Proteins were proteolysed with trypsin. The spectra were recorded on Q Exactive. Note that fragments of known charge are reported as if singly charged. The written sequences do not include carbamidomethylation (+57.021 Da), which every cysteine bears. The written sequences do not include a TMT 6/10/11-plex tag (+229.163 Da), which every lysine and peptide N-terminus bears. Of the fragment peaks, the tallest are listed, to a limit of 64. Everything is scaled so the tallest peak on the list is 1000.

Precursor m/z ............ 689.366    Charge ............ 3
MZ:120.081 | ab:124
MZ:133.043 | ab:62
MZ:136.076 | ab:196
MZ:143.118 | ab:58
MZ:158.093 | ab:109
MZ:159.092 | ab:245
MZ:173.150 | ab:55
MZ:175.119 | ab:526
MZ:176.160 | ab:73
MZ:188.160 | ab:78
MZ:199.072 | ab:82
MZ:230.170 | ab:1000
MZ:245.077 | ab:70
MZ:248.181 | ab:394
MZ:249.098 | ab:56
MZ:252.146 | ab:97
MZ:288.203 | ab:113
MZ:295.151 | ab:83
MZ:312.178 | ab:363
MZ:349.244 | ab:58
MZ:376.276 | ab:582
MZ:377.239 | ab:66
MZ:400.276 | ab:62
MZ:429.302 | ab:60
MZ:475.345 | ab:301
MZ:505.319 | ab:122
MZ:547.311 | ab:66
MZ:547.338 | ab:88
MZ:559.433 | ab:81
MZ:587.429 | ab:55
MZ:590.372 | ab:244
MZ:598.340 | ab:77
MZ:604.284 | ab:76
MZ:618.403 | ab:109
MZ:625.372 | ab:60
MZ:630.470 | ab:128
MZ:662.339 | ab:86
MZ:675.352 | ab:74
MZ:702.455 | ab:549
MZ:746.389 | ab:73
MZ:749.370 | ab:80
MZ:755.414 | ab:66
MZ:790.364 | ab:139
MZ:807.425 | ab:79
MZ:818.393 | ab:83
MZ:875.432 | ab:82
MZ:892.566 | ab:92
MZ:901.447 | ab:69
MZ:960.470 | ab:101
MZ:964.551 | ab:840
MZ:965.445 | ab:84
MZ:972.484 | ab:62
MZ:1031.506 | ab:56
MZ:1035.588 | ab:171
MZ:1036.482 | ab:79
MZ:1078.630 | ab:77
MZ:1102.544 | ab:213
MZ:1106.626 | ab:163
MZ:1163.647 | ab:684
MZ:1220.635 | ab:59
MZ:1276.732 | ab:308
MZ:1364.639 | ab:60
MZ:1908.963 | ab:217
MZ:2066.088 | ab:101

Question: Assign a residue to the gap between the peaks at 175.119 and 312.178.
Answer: With a residue mass of 137.059, histidine (H) matches the gap of 137.059.

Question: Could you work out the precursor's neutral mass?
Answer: 2065.076 Da, calculated as (m/z − 1.00728) × 3.

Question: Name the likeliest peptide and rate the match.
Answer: KDFDAAGIWYEHR (confidence 99%)

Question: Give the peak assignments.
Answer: imm. F 120.081, imm. Y 136.076, y(1)-NH3+ 158.093, imm. W 159.092, y(1)+ 175.119, cleaved tag 230.170, y(2)-NH3+ 295.151, y(2)+ 312.178, a(1)+ 559.433, b(1)+ 587.429, y(4)+ 604.284, b(2)+ 702.455, y(5)+ 790.364, y(7)+ 960.470, b(4)+ 964.551, y(8)+ 1031.506, b(5)+ 1035.588, a(6)+ 1078.630, y(9)+ 1102.544, b(6)+ 1106.626, b(7)+ 1163.647, b(8)+ 1276.732, y(11)+ 1364.639, precursor+ 2066.088